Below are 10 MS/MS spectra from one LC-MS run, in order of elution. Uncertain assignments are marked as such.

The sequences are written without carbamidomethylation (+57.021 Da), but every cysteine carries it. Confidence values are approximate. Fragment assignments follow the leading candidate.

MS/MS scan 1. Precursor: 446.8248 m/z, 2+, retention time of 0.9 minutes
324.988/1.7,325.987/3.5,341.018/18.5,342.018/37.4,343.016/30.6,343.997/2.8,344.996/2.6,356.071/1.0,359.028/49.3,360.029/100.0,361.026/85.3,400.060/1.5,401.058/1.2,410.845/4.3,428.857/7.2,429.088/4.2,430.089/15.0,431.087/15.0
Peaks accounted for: no ion series assigned
Best candidate: unassigned

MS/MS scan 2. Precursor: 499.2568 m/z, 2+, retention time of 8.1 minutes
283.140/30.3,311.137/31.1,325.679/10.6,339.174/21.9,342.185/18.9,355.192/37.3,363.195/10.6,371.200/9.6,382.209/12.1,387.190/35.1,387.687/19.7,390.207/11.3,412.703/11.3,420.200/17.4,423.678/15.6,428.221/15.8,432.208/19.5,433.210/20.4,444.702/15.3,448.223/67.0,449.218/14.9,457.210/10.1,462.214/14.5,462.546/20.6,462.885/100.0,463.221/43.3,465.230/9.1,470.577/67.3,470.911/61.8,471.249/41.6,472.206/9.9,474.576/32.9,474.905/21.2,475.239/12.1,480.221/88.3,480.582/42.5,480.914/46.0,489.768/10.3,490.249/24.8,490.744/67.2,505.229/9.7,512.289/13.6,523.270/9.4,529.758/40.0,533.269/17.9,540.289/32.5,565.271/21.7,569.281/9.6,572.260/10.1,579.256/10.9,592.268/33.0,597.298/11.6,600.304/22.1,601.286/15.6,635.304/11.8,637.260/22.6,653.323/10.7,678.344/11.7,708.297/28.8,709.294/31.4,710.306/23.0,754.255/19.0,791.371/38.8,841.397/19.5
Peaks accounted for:
363.195  y3 +STR
678.344  y6 +VSE
841.397  y7 +Y
635.304  b5
490.249  prec-H2O++
490.744  prec-NH3++
Best candidate: RYVSESTR [less likely]

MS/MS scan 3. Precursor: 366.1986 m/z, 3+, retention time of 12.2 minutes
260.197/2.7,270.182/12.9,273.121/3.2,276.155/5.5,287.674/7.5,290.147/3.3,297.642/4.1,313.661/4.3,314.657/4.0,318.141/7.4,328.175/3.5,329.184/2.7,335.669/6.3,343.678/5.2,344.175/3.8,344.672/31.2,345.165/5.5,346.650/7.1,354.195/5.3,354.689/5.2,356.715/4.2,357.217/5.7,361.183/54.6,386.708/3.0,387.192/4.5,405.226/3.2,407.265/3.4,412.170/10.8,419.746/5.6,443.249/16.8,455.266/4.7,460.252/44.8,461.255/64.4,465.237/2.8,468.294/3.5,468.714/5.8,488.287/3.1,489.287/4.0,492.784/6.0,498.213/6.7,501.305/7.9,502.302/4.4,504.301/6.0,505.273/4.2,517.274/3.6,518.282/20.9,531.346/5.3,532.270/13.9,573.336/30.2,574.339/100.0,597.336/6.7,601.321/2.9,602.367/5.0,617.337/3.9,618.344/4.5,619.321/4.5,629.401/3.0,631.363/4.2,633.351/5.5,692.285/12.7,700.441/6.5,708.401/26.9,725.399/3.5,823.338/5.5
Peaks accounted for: no ion series assigned
Best candidate: unassigned

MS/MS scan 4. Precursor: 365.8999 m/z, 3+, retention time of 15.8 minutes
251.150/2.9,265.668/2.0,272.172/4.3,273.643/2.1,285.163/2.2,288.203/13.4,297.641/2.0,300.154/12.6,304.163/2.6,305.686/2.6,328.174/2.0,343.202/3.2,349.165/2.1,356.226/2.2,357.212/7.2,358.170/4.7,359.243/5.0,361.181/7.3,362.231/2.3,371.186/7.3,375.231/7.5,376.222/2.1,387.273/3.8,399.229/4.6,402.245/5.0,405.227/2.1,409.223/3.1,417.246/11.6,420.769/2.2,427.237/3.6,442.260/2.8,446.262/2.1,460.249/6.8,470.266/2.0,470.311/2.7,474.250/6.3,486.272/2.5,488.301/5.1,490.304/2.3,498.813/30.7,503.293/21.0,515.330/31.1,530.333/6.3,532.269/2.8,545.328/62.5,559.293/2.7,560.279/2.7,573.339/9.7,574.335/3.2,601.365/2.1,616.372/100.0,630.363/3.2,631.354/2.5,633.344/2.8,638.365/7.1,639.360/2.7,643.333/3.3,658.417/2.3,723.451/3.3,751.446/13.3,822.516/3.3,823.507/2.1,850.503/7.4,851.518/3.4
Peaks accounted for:
420.769  y7++
470.311  y8++ +V
498.813  y9++ +G
638.365  b6
850.503  b8 +VL
822.516  y7-H2O
823.507  y7-NH3
490.304  y9-NH3++
417.246  b8-NH3++
Best candidate: VGVREPVLVK [about even]

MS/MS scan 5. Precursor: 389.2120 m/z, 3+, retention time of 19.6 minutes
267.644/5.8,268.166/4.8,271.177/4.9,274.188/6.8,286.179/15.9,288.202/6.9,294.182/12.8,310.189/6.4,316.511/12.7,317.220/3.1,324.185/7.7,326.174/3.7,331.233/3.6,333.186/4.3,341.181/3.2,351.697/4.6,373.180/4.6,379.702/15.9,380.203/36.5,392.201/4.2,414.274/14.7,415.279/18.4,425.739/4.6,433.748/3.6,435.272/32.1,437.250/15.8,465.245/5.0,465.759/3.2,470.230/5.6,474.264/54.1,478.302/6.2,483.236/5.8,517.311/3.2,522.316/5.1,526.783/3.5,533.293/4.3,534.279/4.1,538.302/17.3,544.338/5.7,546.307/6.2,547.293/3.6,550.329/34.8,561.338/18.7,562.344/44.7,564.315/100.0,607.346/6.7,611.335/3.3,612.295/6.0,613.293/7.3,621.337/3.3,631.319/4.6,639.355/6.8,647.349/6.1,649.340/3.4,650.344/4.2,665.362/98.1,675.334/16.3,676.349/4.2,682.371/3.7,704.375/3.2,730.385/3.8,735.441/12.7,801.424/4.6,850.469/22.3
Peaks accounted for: no ion series assigned
Best candidate: unknown
Part of the spectrum fits: AFPDKEFLAK (3+), giving y3 331.233, y4 478.302, y5 607.346, y6 735.441, y7 850.469

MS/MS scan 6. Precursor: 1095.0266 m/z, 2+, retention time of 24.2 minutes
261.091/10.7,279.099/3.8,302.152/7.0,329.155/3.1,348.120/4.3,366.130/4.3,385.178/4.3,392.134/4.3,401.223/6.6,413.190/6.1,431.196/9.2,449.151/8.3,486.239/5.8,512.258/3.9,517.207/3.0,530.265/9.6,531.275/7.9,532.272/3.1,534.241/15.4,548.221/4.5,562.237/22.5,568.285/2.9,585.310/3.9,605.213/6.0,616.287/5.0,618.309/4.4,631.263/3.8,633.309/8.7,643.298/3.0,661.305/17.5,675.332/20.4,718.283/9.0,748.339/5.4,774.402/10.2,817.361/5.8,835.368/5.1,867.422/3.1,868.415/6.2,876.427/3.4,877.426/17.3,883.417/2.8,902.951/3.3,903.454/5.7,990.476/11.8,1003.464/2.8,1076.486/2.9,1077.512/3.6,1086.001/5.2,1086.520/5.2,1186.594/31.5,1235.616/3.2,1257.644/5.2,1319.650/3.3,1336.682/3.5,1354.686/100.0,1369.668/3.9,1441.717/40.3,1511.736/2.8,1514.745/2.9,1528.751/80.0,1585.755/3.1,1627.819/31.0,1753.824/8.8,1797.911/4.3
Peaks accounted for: no ion series assigned
Best candidate: unknown

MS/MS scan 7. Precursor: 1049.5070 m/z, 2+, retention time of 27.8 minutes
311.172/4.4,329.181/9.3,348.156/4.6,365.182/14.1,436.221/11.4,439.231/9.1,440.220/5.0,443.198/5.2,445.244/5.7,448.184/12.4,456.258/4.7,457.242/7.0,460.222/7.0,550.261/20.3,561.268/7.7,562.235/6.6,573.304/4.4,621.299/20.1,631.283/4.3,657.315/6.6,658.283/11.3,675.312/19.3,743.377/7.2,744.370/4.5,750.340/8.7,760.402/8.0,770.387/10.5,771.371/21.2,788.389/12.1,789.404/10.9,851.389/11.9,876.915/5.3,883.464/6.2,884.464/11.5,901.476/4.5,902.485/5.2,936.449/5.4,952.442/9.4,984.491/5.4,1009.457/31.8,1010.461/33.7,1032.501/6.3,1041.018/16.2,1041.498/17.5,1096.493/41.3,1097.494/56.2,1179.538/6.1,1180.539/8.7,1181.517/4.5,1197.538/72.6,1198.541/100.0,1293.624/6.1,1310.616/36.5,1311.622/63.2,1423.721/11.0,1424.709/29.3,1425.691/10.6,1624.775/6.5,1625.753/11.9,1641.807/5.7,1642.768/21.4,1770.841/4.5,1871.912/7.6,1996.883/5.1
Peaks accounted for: no ion series assigned
Best candidate: none found

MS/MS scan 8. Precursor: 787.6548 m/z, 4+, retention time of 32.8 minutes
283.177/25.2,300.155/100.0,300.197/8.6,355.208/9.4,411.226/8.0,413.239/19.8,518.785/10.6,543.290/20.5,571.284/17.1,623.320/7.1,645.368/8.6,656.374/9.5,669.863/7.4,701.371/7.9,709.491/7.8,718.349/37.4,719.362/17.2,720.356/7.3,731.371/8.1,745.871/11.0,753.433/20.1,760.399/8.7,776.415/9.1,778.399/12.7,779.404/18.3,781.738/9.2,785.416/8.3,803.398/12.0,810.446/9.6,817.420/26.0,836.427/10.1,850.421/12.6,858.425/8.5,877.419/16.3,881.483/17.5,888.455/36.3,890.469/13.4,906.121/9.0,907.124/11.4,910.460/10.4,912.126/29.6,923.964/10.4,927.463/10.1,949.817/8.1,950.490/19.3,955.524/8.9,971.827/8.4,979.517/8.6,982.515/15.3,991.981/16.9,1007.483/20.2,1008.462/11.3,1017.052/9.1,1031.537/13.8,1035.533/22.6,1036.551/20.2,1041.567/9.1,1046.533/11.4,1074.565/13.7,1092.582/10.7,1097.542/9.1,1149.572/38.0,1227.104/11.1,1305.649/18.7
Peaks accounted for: no ion series assigned
Best candidate: no reliable match

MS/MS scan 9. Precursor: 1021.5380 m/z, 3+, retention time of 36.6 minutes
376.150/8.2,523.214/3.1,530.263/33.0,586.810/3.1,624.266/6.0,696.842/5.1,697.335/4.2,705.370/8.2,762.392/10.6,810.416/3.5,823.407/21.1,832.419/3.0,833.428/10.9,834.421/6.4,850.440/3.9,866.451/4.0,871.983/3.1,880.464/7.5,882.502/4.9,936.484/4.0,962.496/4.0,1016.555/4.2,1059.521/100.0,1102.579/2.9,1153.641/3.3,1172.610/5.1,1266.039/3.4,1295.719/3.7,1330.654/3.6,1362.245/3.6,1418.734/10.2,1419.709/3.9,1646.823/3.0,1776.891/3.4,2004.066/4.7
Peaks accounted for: no ion series assigned
Best candidate: no reliable match

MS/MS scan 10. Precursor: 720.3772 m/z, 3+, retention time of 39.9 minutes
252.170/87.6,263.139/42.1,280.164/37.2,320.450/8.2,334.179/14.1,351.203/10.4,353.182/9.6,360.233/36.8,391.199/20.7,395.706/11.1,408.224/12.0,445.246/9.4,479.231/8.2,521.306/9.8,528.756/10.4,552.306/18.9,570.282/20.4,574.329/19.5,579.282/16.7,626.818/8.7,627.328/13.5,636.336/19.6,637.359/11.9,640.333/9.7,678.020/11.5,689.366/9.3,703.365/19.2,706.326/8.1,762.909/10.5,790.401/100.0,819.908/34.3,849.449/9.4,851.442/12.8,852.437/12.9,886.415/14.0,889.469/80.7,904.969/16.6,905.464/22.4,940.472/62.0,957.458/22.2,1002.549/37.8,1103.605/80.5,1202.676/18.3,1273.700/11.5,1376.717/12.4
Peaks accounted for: no ion series assigned
Best candidate: no reliable match

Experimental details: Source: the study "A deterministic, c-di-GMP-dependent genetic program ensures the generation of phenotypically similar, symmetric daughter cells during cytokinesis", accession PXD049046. Species of origin: Myxococcus xanthus. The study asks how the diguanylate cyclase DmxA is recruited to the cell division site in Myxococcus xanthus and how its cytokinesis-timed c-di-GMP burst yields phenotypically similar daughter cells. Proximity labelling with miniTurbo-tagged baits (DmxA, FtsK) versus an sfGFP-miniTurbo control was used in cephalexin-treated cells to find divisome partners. The sample: material: cells; treatment: biotin 100 µM and cephalexin 35 µg/ml; time: 4 h; medium: 1% CTT liquid medium; extract: streptavidin enrichment of biotinylated proteins, on-bead tryptic digest. Digested with trypsin. Fragment spectra were generated by HCD and measured on Orbitrap Exploris 480.